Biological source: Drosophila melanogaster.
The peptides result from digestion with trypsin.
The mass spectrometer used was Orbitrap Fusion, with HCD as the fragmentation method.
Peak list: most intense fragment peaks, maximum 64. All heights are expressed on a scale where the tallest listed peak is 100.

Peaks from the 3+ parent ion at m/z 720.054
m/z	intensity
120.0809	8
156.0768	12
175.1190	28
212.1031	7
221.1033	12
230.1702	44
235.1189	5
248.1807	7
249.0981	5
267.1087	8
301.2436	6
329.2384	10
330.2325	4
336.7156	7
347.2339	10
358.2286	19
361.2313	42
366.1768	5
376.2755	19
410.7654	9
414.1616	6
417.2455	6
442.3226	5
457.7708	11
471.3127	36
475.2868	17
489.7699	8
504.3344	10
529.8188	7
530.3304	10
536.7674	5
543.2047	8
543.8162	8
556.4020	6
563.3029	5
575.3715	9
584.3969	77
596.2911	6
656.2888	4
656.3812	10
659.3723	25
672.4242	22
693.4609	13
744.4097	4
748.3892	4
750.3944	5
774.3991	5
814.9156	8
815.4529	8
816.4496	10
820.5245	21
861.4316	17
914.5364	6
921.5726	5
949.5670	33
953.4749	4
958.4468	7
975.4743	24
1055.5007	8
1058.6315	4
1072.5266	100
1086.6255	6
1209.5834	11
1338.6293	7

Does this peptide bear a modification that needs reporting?
Yes, namely a TMT 6/10/11-plex tag on the N-terminus.

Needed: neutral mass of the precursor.
2157.140 Da. Working: subtract the proton mass 1.00728 from the m/z, then multiply by 3.

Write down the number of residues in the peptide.
A total of 16 residues.

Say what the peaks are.
- y1 +R, 175.12
- y3 +LE, 417.25
- y4 +I, 530.33
- y5 +E, 659.37
- y6 +D, 774.40
- y7 +S, 861.43
- y8 +N, 975.47
- y9 +P, 1072.53
- y9 2+, 536.77
- y10 +H, 1209.58
- y11 +E, 1338.63
- b1 +(+229.16)-Q, 358.23
- b2 +L, 471.31
- b3 +L, 584.40
- b4 2+ +H, 361.23
- b5 +V, 820.52
- b5 2+, 410.77
- b6 +E, 949.57
- b6 2+, 475.29
- b7 +H, 1086.63
- b7 2+, 543.82
- b11 2+, 750.39
- b12 2+ +E, 814.92
- y8-NH3, 958.45
- y9-NH3, 1055.50
- y10-H2O 2+, 596.29
- a1, 330.23
- a3, 556.40
- a6, 921.57
- a7, 1058.63
- int PN, 212.10
- int HP, 235.12
- int EH-H2O, 249.10
- int EH, 267.11
- int HVE, 366.18
- int PNSD, 414.16
- int PNSDE, 543.20
- int PNSDEI, 656.29
- cleaved tag, 230.17

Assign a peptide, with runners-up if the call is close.
1. (+229.16)-QLLHVEHPNSDEILER (0.99)

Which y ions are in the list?
y1, y3, y4, y5, y6, y7, y8, y9, y10 and y11.

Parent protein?
Spectrin beta chain (beta-Spec, Q00963), residues 911 to 926.

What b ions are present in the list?
b1, b2, b3, b4, b5, b6, b7, b11 and b12.